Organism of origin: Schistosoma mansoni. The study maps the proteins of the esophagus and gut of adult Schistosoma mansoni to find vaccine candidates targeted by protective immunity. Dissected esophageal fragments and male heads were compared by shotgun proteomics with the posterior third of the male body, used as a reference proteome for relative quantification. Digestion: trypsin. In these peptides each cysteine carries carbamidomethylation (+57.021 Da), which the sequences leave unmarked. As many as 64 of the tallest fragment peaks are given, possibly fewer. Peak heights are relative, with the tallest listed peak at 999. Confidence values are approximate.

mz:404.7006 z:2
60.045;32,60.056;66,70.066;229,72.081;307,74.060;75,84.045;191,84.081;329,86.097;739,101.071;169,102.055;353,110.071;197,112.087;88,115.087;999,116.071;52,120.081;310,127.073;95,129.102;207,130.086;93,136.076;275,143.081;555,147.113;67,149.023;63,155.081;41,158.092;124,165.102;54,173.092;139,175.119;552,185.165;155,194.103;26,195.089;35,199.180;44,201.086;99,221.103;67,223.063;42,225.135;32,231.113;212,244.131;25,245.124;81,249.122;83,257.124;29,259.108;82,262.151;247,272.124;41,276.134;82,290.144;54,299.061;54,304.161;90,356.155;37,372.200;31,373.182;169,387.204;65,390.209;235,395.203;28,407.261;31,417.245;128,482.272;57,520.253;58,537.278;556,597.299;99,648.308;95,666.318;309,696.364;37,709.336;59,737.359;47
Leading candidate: AAEFQSR
ID confidence: 0.99
Formula: C34H53N11O12 | Monoisotopic mass: 807.3875 Da | Precursor error: -1.1 ppm | Intensity explained: 56% | Cleavages seen: 6 of 6 | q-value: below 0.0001 | Precursor neutral mass: 807.387 Da | Residues the ladder does not order: none
Assignments: [(175.12, "y1 +R"), (262.15, "y2 +S"), (390.21, "y3 +Q"), (537.28, "y4 +F"), (666.32, "y5 +E"), (737.36, "y6 +A"), (143.08, "b2 +AA"), (272.12, "b3 +E"), (158.09, "y1-NH3"), (245.12, "y2-NH3"), (372.20, "y3-H2O"), (373.18, "y3-NH3"), (520.25, "y4-NH3"), (648.31, "y5-H2O"), (115.09, "a2"), (244.13, "a3"), (173.09, "internal-AE-CO"), (201.09, "internal-AE"), (276.13, "internal-FQ"), (60.05, "imm. S"), (84.05, "imm. E-H2O"), (101.07, "imm. Q"), (102.06, "imm. E"), (112.09, "imm. R-NH3"), (120.08, "imm. F")]